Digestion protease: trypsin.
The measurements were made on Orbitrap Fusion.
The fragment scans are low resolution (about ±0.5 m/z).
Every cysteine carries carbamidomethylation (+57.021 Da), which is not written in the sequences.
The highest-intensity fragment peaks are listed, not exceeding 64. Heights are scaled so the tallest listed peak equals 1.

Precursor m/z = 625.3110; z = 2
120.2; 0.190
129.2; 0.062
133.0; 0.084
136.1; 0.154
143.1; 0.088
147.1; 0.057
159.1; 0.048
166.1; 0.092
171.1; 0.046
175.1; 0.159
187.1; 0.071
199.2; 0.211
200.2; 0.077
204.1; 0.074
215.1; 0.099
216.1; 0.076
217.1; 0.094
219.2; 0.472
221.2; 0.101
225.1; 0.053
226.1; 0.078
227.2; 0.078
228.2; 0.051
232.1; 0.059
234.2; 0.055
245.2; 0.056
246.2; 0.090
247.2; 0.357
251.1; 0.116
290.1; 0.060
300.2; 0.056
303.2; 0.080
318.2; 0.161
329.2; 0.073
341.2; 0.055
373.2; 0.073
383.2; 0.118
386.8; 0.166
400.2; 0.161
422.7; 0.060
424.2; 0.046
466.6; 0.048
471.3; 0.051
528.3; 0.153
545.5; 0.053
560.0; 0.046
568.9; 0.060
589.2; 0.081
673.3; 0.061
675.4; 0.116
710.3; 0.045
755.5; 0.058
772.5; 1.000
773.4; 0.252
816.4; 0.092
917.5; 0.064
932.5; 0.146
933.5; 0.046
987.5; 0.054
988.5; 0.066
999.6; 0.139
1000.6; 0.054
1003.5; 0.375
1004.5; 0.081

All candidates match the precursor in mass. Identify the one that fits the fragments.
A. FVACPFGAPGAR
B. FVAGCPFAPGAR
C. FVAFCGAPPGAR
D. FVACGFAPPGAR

Candidate A, FVACPFGAPGAR.

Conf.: 99%
Marked peaks: y8 = 772.5, a2 = 219.2, y10 = 1003.5, b2 = 247.2, y8 isotope = 773.4, y8 2+ = 386.8, b3 = 318.2, y4 = 400.2, y1 = 175.1, y6 = 528.3, y9 = 932.5, y4-NH3 = 383.2, y7 = 675.4, y2 = 246.2, y3 = 303.2, a3 = 290.1, b3-H2O = 300.2, y5 = 471.3, y9 isotope = 933.5